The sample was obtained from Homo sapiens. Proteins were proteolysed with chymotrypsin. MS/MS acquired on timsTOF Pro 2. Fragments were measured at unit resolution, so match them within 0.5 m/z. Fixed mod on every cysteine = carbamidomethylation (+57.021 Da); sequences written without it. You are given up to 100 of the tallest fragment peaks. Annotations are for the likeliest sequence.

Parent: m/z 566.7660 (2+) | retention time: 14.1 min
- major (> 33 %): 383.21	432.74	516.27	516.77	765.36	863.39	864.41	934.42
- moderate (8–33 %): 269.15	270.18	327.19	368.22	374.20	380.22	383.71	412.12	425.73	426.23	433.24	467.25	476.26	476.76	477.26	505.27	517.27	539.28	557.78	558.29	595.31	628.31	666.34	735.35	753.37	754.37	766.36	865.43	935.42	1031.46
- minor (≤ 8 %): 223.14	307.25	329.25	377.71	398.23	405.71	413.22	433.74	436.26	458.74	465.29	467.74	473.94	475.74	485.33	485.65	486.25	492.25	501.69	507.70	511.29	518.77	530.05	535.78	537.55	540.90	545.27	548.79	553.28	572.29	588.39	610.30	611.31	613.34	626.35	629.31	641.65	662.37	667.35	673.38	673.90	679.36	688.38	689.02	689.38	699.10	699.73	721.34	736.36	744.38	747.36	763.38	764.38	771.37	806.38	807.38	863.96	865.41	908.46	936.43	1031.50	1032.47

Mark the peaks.
269.15 y2+ +SY, 368.22 y3+ +V, 505.27 y4+ +H, 735.35 y6+ +TE, 806.38 y7+ +A, 863.39 y8+ +G, 934.42 y9+ +A, 1031.46 y10+ +P, 516.27 y10++, 270.18 b3+ +TPA, 327.19 b4+ +G, 398.23 b5+ +A, 628.31 b7+ +TE, 765.36 b8+ +H, 383.21 b8++, 476.26 b10++ +VS, 380.22 b5-H2O+, 610.30 b7-H2O+, 747.36 b8-H2O+, 557.78 p-H2O++, 629.31 b7+ 13C, 736.36 y6+ 13C, 766.36 b8+ 13C, 935.42 y9+ 13C

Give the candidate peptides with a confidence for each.
TPAGATEHVSY
Estimated confidence: 0.99

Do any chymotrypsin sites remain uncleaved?
Missed cleavages: none.

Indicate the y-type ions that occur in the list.
y2, y3, y4, y6, y7, y8, y9 and y10.

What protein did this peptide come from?
Microtubule-associated protein 1A (MAP1A, P78559), residues 724 to 734.

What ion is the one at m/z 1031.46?
You are looking at y10+ at m/z 1031.46, which corresponds to the last 10 residues (PAGATEHVSY), charge 1+.